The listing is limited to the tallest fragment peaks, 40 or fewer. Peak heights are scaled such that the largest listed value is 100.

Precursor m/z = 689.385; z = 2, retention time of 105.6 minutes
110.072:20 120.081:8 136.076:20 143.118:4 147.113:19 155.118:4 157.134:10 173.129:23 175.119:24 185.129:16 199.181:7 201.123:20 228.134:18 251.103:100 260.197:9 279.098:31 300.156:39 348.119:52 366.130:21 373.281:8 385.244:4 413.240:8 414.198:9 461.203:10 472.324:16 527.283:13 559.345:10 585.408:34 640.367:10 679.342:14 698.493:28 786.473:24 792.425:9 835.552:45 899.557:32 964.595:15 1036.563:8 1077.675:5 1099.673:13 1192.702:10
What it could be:
* DYSILNLADIIK [0.99]
Modified residues: none
Chemical formula: C63H104N14O20
Matched intensity: 64%
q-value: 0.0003
Observed mass: 1376.755 Da
Specificity: one end was not made by the enzyme
Residues the ladder does not order: D1-Y2, N6-L7, A8-D9
Assignments: 136.076 imm(Y), 147.113 y1, 157.134 internal-LA-CO, 173.129 internal-SI-CO, 185.129 internal-LA, 201.123 internal-SI, 228.134 internal-LN, 251.103 a2, 260.197 y2, 279.098 b2, 300.156 internal-LAD, 348.119 b3-H2O, 366.130 b3, 373.281 y3, 413.240 internal-LADI, 414.198 internal-NLAD, 461.203 b4-H2O, 559.345 y5, 786.473 y7, 899.557 y8, 1099.673 y10

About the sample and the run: Protein digestion was performed with trypsin. Recorded on Q Exactive.